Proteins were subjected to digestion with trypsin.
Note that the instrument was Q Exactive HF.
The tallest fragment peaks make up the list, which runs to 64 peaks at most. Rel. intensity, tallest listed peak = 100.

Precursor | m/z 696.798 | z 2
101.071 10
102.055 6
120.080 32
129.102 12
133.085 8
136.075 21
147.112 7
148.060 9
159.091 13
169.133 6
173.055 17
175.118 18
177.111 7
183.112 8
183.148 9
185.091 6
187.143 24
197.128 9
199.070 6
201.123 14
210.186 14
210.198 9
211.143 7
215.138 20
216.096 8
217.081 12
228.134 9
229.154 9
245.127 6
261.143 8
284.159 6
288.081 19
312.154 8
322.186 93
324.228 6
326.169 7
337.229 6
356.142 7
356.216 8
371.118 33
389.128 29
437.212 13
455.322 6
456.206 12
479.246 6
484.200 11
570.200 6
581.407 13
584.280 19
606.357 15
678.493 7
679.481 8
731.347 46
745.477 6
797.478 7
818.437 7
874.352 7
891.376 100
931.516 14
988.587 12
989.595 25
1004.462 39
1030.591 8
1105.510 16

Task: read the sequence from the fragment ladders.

The neutral mass of the precursor (m/z 696.798, 2+) is 1391.581 Da.

Beginning at water plus a proton (19.018), read the y ions from the C-terminus:
y1 175.118: +156.100 = R
y2 322.186: +147.068 = F
y3 437.212: +115.026 = D
y4 584.280: +147.068 = F
y5 731.347: +147.067 = F
y6 891.376: +160.029 = C(+57.02)
y7 1004.462: +113.086 = L/I
y8 1105.510: +101.048 = T
Delta mass, final y ion to intact peptide (MH+): 287.08 = an open gap

From a start of one proton (1.007), the b ions read from the N-terminal end:
b2 173.055: +172.048 = a gap, perhaps D + G
b3 288.081: +115.026 = D
b4 389.128: +101.047 = T

These singly charged ions give only part of the sequence: <gap 172.048>DTLC(+57.02)FFDFR. Any L could be I.

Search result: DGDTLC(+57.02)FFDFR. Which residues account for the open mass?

DG accounts for the 172.048 gap (calc. 172.048).
The peptide's calculated mass is 1391.582 Da.

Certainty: 99%
Labelled peaks: 120.080 F immonium, 173.055 b2, 175.118 y1, 187.143 int TL-CO, 197.128 int TL-H2O, 199.070 int DT-H2O, 215.138 int TL, 217.081 int DT, 288.081 b3, 322.186 y2, 371.118 b4-H2O, 389.128 b4, 437.212 y3, 484.200 b5-H2O, 570.200 int C(+57.02)FFD, 584.280 y4, 731.347 y5, 874.352 y6-NH3, 891.376 y6, 1004.462 y7, 1105.510 y8